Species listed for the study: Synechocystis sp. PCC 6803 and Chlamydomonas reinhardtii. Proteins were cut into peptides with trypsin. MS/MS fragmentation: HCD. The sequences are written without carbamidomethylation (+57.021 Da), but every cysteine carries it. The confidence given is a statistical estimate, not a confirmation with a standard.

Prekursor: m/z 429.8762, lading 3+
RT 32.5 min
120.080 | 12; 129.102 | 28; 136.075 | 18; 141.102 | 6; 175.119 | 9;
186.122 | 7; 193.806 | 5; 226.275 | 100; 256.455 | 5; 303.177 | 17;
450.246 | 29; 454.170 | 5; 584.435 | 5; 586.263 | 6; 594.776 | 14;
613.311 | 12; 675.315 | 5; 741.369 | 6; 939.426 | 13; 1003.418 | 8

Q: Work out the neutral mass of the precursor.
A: A neutral mass of 1286.607 Da follows from (m/z − 1.00728) × 3.

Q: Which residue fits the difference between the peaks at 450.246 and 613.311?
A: The observed gap, 163.065, agrees with the residue mass of tyrosine (Y), 163.063.

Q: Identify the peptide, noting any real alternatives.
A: VGKDM(+15.99)QYFGAR - 0.99

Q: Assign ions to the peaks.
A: [(120.080, "F immonium"), (129.102, "a2"), (136.075, "Y immonium"), (175.119, "y1"), (186.122, "internal GK"), (303.177, "y3"), (450.246, "y4"), (586.263, "y10-NH3^2"), (594.776, "y10^2"), (613.311, "y5"), (675.315, "b6"), (741.369, "y6"), (939.426, "y8-CH4SO")]